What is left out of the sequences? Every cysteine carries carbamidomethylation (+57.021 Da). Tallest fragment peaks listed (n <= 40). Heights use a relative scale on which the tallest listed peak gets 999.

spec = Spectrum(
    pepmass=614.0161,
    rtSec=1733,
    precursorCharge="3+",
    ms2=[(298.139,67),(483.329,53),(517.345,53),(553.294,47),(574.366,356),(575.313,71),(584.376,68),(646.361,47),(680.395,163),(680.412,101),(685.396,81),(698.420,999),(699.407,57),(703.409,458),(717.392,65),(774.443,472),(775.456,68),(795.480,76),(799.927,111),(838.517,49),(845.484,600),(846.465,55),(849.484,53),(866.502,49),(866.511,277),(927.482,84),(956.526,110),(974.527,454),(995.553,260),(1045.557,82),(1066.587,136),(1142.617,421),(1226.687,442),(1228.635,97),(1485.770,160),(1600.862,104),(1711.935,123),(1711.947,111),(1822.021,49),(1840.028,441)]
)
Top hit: KLIGATNPAEAAEGTIRK, probability 99%
Modifications: none
Matched intensity: 79%
Bonds covered: 13 of 17
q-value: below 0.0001
Organism: Chryseobacterium nematophagum
Annotation: int. PAE (298.139) | b5 (483.329) | y4 (517.345) | y5 (574.366) | b6 (584.376) | b7-H2O (680.412) | y6-H2O (685.396) | b7 (698.420) | y6 (703.409) | y7 (774.443) | b8 (795.480) | y16++ (799.927) | a9 (838.517) | y8 (845.484) | b9-NH3 (849.484) | b9 (866.511) | y9 (974.527) | b10 (995.553) | y10 (1045.557) | b11 (1066.587) | y11 (1142.617) | y15 (1485.770) | y17 (1711.935) | parent (1840.028)

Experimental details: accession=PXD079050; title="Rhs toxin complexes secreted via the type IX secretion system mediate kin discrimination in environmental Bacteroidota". The sample was prepared from Chryseobacterium nematophagum. Experimental condition: material: culture supernatant (secreted proteins); time: overnight culture; extract: TCA precipitation. Peptides were generated by digestion with trypsin. Spectrometer: timsTOF HT.